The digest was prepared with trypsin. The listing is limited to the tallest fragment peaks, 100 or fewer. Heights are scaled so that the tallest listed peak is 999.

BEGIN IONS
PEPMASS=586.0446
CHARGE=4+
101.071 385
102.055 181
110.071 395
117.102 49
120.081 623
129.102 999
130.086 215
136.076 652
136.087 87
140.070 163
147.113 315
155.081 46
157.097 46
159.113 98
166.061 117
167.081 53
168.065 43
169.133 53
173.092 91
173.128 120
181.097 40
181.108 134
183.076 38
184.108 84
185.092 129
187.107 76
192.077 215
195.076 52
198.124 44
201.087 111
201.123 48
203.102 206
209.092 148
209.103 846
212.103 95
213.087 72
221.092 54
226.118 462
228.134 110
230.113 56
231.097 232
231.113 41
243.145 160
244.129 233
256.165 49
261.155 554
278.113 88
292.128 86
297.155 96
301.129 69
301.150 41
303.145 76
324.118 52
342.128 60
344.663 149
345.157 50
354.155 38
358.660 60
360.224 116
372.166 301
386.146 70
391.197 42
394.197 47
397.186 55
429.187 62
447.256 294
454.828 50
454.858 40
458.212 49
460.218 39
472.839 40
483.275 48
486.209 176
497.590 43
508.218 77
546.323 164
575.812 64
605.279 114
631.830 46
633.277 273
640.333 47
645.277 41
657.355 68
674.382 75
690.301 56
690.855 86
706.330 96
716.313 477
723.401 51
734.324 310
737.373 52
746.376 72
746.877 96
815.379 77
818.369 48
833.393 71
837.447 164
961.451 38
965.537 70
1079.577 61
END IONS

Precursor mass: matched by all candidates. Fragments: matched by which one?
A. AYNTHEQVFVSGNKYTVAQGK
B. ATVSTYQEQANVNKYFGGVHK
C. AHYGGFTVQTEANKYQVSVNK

C fits best.

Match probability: 99%
Annotation: imm Q (101.071), imm E (102.055), imm H (110.071), imm F (120.081), y1-H2O (129.102), y1-NH3 (130.086), imm Y (136.076), y1 (147.113), internal VS-CO (159.113), internal EA-CO (173.092), internal TV-CO (173.128), a2 (181.108), internal EA-H2O (183.076), internal VS (187.107), internal EA (201.087), internal TV (201.123), internal TE-CO (203.102), b2 (209.103), internal QT-H2O (212.103), internal TE-H2O (213.087), internal YG (221.092), internal VQ (228.134), internal QT (230.113), internal TE (231.097), y2-H2O (243.145), y2-NH3 (244.129), y2 (261.155), internal YGG (278.113), internal YQ (292.128), internal HY (301.129), internal SVN (301.150), b3-H2O (354.155), b7-H2O²⁺ (358.660), y3 (360.224), b3 (372.166), internal YQV (391.197), b4 (429.187), y4 (447.256), a5 (458.212), y8²⁺ (483.275), b5 (486.209), y5 (546.323), y10²⁺ (575.812), a6 (605.279), b6 (633.277), y11²⁺ (640.333), y6-NH3 (657.355), y6 (674.382), y12²⁺ (690.855), a7 (706.330), b7-H2O (716.313), b7 (734.324), y13-NH3²⁺ (746.376), y13-NH3²⁺+i (746.877), b8-H2O (815.379), b8 (833.393), y7 (837.447), b9 (961.451), y8 (965.537), y9 (1079.577)